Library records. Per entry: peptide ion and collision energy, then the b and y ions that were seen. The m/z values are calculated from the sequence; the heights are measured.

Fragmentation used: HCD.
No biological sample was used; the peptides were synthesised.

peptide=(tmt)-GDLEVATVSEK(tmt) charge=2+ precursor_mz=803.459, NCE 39
287.192 ... 100 [b1+]
376.276 ... 450 [y1+]
402.219 ... 929 [b2+]
505.318 ... 130 [y2+]
515.303 ... 250 [b3+]
592.350 ... 400 [y3+]
644.345 ... 999 [b4+]
691.419 ... 170 [y4+]
743.414 ... 440 [b5+]
792.466 ... 190 [y5+]
814.451 ... 340 [b6+]
863.504 ... 210 [y6+]
915.498 ... 190 [b7+]
962.572 ... 100 [y7+]
1014.567 ... 60 [b8+]
1091.615 ... 50 [y8+]
1101.599 ... 50 [b9+]
1204.699 ... 40 [y9+]
1230.641 ... 10 [b10+]

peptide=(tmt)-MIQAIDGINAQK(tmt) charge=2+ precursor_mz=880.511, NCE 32
361.211 ... 709 [b1+]
376.276 ... 679 [y1+]
474.295 ... 519 [b2+]
504.334 ... 220 [y2+]
575.371 ... 290 [y3+]
602.353 ... 579 [b3+]
673.390 ... 599 [b4+]
689.414 ... 370 [y4+]
786.474 ... 280 [b5+]
802.498 ... 90 [y5+]
859.520 ... 999 [y6+]
901.501 ... 819 [b6+]
958.523 ... 220 [b7+]
974.547 ... 470 [y7+]
1071.607 ... 210 [b8+]
1087.631 ... 250 [y8+]
1158.668 ... 370 [y9+]
1185.650 ... 130 [b9+]
1256.687 ... 120 [b10+]
1286.727 ... 270 [y10+]
1384.746 ... 140 [b11+]
1399.811 ... 220 [y11+]

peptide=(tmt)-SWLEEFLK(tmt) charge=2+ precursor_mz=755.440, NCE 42
317.202 ... 999 [b1+]
376.276 ... 909 [y1+]
489.360 ... 390 [y2+]
503.282 ... 699 [b2+]
616.366 ... 370 [b3+]
636.428 ... 340 [y3+]
745.408 ... 450 [b4+]
765.471 ... 220 [y4+]
874.451 ... 529 [b5+]
894.513 ... 220 [y5+]
1007.597 ... 130 [y6+]
1021.519 ... 250 [b6+]
1134.603 ... 80 [b7+]
1193.677 ... 70 [y7+]

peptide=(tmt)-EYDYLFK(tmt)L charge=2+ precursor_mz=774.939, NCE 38
359.213 ... 400 [b1+]
489.360 ... 300 [y2+]
522.276 ... 110 [b2+]
636.428 ... 300 [y3+]
637.303 ... 999 [b3+]
709.392 ... 130 [b7++]
749.512 ... 150 [y4+]
800.366 ... 350 [b4+]
912.576 ... 300 [y5+]
913.450 ... 220 [b5+]
1027.603 ... 120 [y6+]
1060.519 ... 160 [b6+]
1190.666 ... 80 [y7+]

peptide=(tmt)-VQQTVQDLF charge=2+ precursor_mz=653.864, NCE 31
166.086 ... 150 [y1+]
279.170 ... 100 [y2+]
329.239 ... 70 [b1+]
457.297 ... 170 [b2+]
585.356 ... 260 [b3+]
686.403 ... 689 [b4+]
785.472 ... 829 [b5+]
913.530 ... 230 [b6+]
1028.557 ... 999 [b7+]

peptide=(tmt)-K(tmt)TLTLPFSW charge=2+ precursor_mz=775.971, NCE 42
205.097 ... 220 [y1+]
292.129 ... 210 [y2+]
439.198 ... 20 [y3+]
451.807 ... 999 [b4++]
508.349 ... 430 [b5++]
536.250 ... 40 [y4+]
556.876 ... 60 [b6++]
587.428 ... 260 [b1+]
630.410 ... 30 [b7++]
688.476 ... 220 [b2+]
801.560 ... 300 [b3+]
902.608 ... 450 [b4+]
1015.692 ... 160 [b5+]
1112.744 ... 10 [b6+]
1259.813 ... 10 [b7+]

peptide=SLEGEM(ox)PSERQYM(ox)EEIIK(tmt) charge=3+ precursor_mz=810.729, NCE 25
201.123 ... 170 [b2+]
330.166 ... 70 [b3+]
376.276 ... 330 [y1+]
387.187 ... 40 [b4+]
489.360 ... 490 [y2+]
504.286 ... 20 [y6++]
516.230 ... 70 [b5+]
585.818 ... 20 [y7++]
602.444 ... 220 [y3+]
663.265 ... 120 [b6+]
712.312 ... 30 [b12++]
727.897 ... 60 [y9++]
731.486 ... 100 [y4+]
785.829 ... 40 [b13++]
792.419 ... 120 [y10++]
835.935 ... 40 [y11++]
850.351 ... 60 [b14++]
860.529 ... 100 [y5+]
884.461 ... 999 [y12++]
914.872 ... 170 [b15++]
957.979 ... 280 [y13++]
971.414 ... 100 [b16++]
1007.564 ... 40 [y6+]
1022.500 ... 70 [y14++]
1051.011 ... 230 [y15++]
1115.532 ... 160 [y16++]
1260.552 ... 40 [b11+]

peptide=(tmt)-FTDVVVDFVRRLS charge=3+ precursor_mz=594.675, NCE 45
266.172 ... 10 [y4++]
315.706 ... 20 [y5++]
375.235 ... 70 [y3+]
377.239 ... 100 [b1+]
389.240 ... 280 [y6++]
478.286 ... 70 [b2+]
496.288 ... 20 [y8++]
593.313 ... 999 [b3+]
595.356 ... 80 [y10++]
652.870 ... 10 [y11++]
692.382 ... 380 [b4+]
703.394 ... 20 [y12++]
777.473 ... 30 [y6+]
791.450 ... 100 [b5+]
892.500 ... 10 [y7+]
991.568 ... 10 [y8+]
1005.545 ... 30 [b7+]